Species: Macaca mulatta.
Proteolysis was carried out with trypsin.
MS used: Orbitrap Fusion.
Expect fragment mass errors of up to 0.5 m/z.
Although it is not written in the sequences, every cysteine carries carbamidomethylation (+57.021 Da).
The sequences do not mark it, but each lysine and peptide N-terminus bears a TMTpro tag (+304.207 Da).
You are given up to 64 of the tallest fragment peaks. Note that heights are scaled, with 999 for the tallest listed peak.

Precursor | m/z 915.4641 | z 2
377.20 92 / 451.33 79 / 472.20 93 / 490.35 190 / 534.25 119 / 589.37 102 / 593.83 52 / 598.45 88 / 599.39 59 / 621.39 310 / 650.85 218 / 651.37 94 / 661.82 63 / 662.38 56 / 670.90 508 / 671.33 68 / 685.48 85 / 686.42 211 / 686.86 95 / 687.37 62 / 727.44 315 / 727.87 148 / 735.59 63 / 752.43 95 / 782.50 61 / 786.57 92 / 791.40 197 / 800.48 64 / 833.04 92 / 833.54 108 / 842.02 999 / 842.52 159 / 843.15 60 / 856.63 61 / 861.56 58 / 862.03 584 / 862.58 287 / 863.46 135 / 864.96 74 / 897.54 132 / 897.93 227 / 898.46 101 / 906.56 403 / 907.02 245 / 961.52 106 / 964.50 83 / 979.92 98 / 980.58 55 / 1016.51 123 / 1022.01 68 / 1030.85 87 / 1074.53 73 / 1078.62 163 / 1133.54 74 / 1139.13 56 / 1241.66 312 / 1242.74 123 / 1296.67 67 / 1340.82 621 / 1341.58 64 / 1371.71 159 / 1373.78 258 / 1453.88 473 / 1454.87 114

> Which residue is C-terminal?
Glutamate (E).

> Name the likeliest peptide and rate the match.
1. TQGGSQTNYVLQTE	99%

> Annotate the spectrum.
377.20 = y3+, 490.35 = y4+, 534.25 = b2+, 589.37 = y5+, 735.59 = b5+, 752.43 = y6+, 906.56 = parent-H2O++, 964.50 = b7+, 1078.62 = b8+, 1241.66 = b9+, 1242.74 = b9+ iso1, 1296.67 = y12+, 1340.82 = b10+, 1453.88 = b11+, 1454.87 = b11+ iso1

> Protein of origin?
Semenogelin-2 (SEMG2, Q95196), residues 186 to 199; number of other genes with the same peptide: 4.

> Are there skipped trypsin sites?
None.